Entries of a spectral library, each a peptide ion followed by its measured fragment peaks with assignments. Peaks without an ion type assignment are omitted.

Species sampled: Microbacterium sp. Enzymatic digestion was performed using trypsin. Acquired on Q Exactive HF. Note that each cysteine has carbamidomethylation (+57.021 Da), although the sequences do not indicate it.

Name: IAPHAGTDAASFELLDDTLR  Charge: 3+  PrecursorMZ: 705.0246
157.133/19 [a2]
158.092/6 [y1-NH3]
175.119/52 [y1]
185.128/21 [b2]
199.181/7 [int. LL-CO]
201.125/4 [int. LD-CO]
215.140/14 [int. TL]
227.175/4 [int. LL]
229.119/5 [int. LD]
243.133/5 [int. EL]
249.123/7 [int. FE-CO]
271.176/6 [y2-NH3]
277.118/27 [int. FE]
288.203/6 [y2]
306.158/6 [int. APH]
364.148/12 [int. SFE]
389.251/45 [y3]
490.276/5 [b5]
504.279/44 [y4]
579.254/14 [int. PHAGTD]
619.305/90 [y5]
732.390/100 [y6]
763.379/18 [b8]
834.414/16 [b9]
845.475/76 [y7]
905.450/27 [b10]
957.502/5 [y8-NH3]
992.480/24 [b11]
1121.577/14 [y9]
1208.609/11 [y10]
1268.589/15 [b13]
Confidence: 0.99

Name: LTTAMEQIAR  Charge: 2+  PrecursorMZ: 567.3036
84.045/19 [imm(E-H2O)]
86.097/100 [imm(L/I)]
104.053/6 [imm(M)]
145.097/19 [int. TA-CO]
173.093/17 [int. TA]
175.119/28 [y1]
187.144/58 [a2]
197.129/28 [b2-H2O]
215.139/36 [b2]
246.156/6 [y2]
298.175/21 [b3-H2O]
487.298/20 [y4]
616.341/37 [y5]
747.382/66 [y6]
818.426/43 [y7]
919.465/83 [y8]
1020.518/22 [y9]
Confidence: 0.99

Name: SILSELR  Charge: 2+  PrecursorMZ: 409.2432
60.046/1 [imm(S)]
84.045/1 [imm(E-H2O)]
86.097/46 [imm(L/I)]
102.056/1 [imm(E)]
173.129/100 [a2]
175.120/10 [y1]
201.124/20 [b2]
217.083/1 [int. SE]
271.176/1 [y2-NH3]
288.204/14 [y2]
330.167/1 [int. LSE]
417.248/2 [y3]
504.278/16 [y4]
599.355/1 [y5-H2O]
617.363/35 [y5]
Confidence: 0.99